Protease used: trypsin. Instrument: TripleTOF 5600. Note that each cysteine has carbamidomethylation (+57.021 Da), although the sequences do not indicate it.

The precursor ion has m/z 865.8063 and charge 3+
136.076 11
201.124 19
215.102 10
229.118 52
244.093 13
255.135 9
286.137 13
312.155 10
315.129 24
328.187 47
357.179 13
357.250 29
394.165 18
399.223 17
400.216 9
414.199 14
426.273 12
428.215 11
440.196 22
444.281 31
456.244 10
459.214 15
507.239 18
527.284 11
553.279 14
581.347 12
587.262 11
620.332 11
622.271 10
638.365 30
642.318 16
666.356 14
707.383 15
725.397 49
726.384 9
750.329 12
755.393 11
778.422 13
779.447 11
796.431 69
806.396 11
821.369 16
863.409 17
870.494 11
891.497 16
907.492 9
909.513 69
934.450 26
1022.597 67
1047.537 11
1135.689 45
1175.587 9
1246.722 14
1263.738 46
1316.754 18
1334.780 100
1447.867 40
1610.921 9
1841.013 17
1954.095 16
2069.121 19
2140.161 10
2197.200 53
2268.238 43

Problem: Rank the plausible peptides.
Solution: {"LDVAGADLTEYLAQLLLASGHSPLK": 0.99}

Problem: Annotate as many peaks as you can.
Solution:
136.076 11 imm Y
201.124 19 a2
215.102 10 int. DV
229.118 52 b2
244.093 13 int. GAD
255.135 9 unknown
286.137 13 unknown
312.155 10 unknown
315.129 24 int. AGAD
328.187 47 b3
357.179 13 int. GADL
357.250 29 y3
394.165 18 unknown
399.223 17 b4
400.216 9 unknown
414.199 14 unknown
426.273 12 y4-H2O
428.215 11 unknown
440.196 22 unknown
444.281 31 y4
456.244 10 b5
459.214 15 unknown
507.239 18 unknown
527.284 11 b6
553.279 14 unknown
581.347 12 y5
587.262 11 unknown
620.332 11 unknown
622.271 10 unknown
638.365 30 y6
642.318 16 b7
666.356 14 unknown
707.383 15 y7-H2O
725.397 49 y7
726.384 9 unknown
750.329 12 unknown
755.393 11 b8
778.422 13 y8-H2O
779.447 11 unknown
796.431 69 y8
806.396 11 unknown
821.369 16 unknown
863.409 17 unknown
870.494 11 y16(2+)
891.497 16 y9-H2O
907.492 9 unknown
909.513 69 y9
934.450 26 unknown
1022.597 67 y10
1047.537 11 unknown
1135.689 45 y11
1175.587 9 unknown
1246.722 14 y12-NH3
1263.738 46 y12
1316.754 18 y13-H2O
1334.780 100 y13
1447.867 40 y14
1610.921 9 y15
1841.013 17 y17
1954.095 16 y18
2069.121 19 y19
2140.161 10 y20
2197.200 53 y21
2268.238 43 y22

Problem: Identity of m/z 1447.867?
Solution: m/z 1447.867 is labelled y14, which refers to the last 14 residues (LAQLLLASGHSPLK), charge 1+.

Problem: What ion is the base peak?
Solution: m/z 1334.780, ion y13, the last 13 residues (AQLLLASGHSPLK), charge 1+.